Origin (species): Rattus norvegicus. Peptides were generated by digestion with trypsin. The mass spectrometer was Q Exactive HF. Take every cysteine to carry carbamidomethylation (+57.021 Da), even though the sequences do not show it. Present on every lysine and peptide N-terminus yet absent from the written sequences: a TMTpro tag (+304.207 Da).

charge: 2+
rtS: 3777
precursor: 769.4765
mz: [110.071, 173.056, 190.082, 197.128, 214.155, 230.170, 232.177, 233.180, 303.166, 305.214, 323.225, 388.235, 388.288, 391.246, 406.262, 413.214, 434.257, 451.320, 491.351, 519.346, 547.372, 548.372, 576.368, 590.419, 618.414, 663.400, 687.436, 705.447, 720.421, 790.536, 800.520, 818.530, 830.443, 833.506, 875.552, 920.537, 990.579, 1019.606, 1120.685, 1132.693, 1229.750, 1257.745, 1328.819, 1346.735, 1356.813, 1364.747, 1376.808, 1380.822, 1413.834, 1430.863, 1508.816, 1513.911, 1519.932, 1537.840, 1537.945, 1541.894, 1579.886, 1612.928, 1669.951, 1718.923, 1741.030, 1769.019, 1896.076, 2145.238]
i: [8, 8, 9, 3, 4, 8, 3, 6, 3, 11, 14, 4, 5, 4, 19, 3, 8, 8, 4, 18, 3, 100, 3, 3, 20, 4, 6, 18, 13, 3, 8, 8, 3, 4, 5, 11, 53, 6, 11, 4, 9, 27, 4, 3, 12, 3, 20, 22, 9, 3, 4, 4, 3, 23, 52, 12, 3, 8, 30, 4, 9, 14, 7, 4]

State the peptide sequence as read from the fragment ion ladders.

The precursor at m/z 769.4765, charge 2+, has a neutral mass of 1536.938 Da.

Start at 19.018 (water plus a proton) and follow the y series from the C-terminus:
y1 451.320: +432.302 = K(+304.21)
y2 548.372: +97.052 = P
y3 663.400: +115.028 = D
y4 720.421: +57.021 = G
y5 833.506: +113.085 = L/I
y6 920.537: +87.031 = S
y7 1019.606: +99.069 = V
y8 1132.693: +113.087 = L/I
Subtract the last y ion from the whole peptide (MH+): 405.25 = T with the terminal +304.21

b ions in order from the N-terminus, measured from a proton (1.007):
b1 406.262: +405.255 = T with the terminal +304.21
b2 519.346: +113.084 = L/I
b3 618.414: +99.068 = V
b4 705.447: +87.033 = S
b5 818.530: +113.083 = L/I
b6 875.552: +57.022 = G
b7 990.579: +115.027 = D
What remains between the final b ion and the whole peptide (MH+, less water)? 529.36 = a gap that may be K(+304.21) + P (this step gives no order)

Match = TIVSIGDPK, mass (calc.) = 1536.937 Da. Telling L from I takes more than these masses.

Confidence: very high
Marked peaks: 173.056 [internal GD]; 305.214 [intact tag]; 406.262 [b1]; 451.320 [y1]; 491.351 [a2]; 519.346 [b2]; 548.372 [y2]; 590.419 [a3]; 618.414 [b3]; 663.400 [y3]; 687.436 [b4-H2O]; 705.447 [b4]; 720.421 [y4]; 790.536 [a5]; 800.520 [b5-H2O]; 818.530 [b5]; 833.506 [y5]; 875.552 [b6]; 920.537 [y6]; 990.579 [b7]; 1019.606 [y7]; 1132.693 [y8]; 1537.945 [prec]